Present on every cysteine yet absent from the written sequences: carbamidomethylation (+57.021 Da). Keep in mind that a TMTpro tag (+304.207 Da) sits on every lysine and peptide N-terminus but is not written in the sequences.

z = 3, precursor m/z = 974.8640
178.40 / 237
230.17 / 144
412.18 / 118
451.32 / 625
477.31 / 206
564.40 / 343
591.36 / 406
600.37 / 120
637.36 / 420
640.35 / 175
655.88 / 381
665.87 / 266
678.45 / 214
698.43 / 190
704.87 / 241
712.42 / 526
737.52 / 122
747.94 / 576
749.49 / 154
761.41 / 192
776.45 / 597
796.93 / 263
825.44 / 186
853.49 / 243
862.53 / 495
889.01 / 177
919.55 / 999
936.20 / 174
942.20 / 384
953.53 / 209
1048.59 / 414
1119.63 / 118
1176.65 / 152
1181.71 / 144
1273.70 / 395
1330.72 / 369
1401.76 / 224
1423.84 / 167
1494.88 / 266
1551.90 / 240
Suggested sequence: KFS[Phospho]LDELAGPGAEGPSNLK, 99%
Modifications: phosphorylation on S3; Chemical formula: C109[13C]21H212N25[15N]6O41P; Calculated mass: 2921.5721 Da; Matched intensity: 91%; Bond coverage: 14 of 18; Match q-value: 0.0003; Source protein: E3 ubiquitin-protein ligase RNF8 (RNF8, O76064); Precursor neutral mass: 2921.570 Da; Residues the ladder does not order: F2-D5, P15-S16
Explained peaks:
* 451.32 = y1
* 564.40 = y2
* 678.45 = y3
* 862.53 = y5
* 919.55 = y6
* 1048.59 = y7
* 1119.63 = y8
* 1176.65 = y9
* 1273.70 = y10
* 637.36 = y10++
* 1330.72 = y11
* 665.87 = y11++
* 1401.76 = y12
* 737.52 = b1
* 640.35 = b5++
* 704.87 = b6++
* 761.41 = b7++
* 796.93 = b8++
* 825.44 = b9++
* 477.31 = b3-H3PO4++
* 1181.71 = b5-H3PO4
* 591.36 = b5-H3PO4++
* 655.88 = b6-H3PO4++
* 1423.84 = b7-H3PO4
* 712.42 = b7-H3PO4++
* 1494.88 = b8-H3PO4
* 747.94 = b8-H3PO4++
* 1551.90 = b9-H3PO4
* 776.45 = b9-H3PO4++
* 853.49 = b11-H3PO4++
* 889.01 = b12-H3PO4++
* 953.53 = b13-H3PO4++
* 942.20 = prec-H3PO4+++
* 412.18 = internal PGAEG

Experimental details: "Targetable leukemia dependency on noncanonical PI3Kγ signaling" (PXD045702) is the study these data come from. The analysed material came from Homo sapiens. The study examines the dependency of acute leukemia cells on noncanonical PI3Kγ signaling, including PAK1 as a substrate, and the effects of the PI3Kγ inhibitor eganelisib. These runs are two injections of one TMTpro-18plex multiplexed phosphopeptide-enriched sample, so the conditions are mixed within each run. Sample conditions: extract: phosphopeptide enrichment (Fe-NTA). The proteins had been digested by trypsin. Mass spectrometer: Orbitrap Fusion Lumos. Fragmentation method: HCD.